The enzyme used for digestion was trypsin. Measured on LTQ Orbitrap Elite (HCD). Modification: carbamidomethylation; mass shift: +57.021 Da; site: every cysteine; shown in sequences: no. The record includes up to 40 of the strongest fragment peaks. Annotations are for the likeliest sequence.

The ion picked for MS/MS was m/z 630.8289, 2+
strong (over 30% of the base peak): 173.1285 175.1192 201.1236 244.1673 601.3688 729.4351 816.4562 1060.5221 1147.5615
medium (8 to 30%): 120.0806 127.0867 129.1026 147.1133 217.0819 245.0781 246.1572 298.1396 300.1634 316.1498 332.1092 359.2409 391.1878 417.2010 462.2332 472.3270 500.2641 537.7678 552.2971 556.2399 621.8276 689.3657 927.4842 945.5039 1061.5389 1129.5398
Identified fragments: 173.1285: a2 | 175.1192: y1 | 201.1236: b2 | 217.0819: int(ES) | 245.0781: int(DE) | 246.1572: y2 | 298.1396: b3-H2O | 316.1498: b3 | 332.1092: int(SDE) | 359.2409: y3 | 472.3270: y4 | 601.3688: y5 | 621.8276: precursor-H2O^2 | 729.4351: y6 | 816.4562: y7 | 927.4842: y8-H2O | 945.5039: y8 | 1060.5221: y9 | 1129.5398: y10-H2O | 1147.5615: y10
Assignment: LSDESQELLAR
How sure: secure
Theoretical neutral mass: 1259.6357 Da | Precursor error: +5.9 ppm | Measured neutral mass: 1259.643 Da